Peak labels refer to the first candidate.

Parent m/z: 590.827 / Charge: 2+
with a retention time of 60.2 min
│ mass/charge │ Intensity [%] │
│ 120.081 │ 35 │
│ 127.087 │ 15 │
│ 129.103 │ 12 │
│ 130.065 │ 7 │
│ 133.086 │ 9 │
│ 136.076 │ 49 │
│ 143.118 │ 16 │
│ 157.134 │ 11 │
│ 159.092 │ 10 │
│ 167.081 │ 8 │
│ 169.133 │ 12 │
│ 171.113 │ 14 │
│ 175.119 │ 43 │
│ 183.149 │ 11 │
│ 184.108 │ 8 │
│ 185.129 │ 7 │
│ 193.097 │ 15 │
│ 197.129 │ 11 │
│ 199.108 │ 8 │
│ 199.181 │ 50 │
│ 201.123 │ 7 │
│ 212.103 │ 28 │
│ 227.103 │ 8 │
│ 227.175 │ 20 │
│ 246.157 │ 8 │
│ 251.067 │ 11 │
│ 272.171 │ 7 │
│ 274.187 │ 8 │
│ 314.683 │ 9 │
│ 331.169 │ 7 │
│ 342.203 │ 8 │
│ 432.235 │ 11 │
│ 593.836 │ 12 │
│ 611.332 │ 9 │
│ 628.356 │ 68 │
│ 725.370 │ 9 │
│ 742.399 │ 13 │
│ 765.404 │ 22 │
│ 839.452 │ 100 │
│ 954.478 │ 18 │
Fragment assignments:
159.092	Imm-W
169.133	PV-28 internal
175.119	y1
184.108	PN-28 internal
197.129	PV internal
199.181	a2
212.103	PN internal
227.175	b2
246.157	y2
314.683	y5^2
342.203	b3
432.235	y3
611.332	y5-17
628.356	y5
725.370	y6-17
742.399	y6
839.452	y7
954.478	y8
Putative peptide: ILDPNPVWAR
P(correct): 99%
Other contenders: none
Modified residues: none; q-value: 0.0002; Source protein: FAD dependent oxidoreductase domain-containing protein (PTSG_12619, F2UHH9); Measured neutral mass: 1179.639 Da; Residues the ladder does not order: P6-V7

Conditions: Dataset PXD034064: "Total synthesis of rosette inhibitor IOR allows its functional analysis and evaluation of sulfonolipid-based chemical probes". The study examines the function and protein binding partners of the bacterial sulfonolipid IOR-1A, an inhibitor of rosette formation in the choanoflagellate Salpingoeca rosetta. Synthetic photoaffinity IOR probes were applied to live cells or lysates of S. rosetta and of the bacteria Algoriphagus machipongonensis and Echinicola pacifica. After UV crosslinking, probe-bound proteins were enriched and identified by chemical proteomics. Photoaffinity probe (7.5 µM) labelling with UV crosslinking, then click chemistry to biotin-TAMRA. Streptavidin enrichment with on-bead trypsin/Lys-C digestion, or in-gel digestion. Nano-LC on a 50 cm C18 column, DDA on Q Exactive Plus/HF. The proteins underwent trypsin digestion.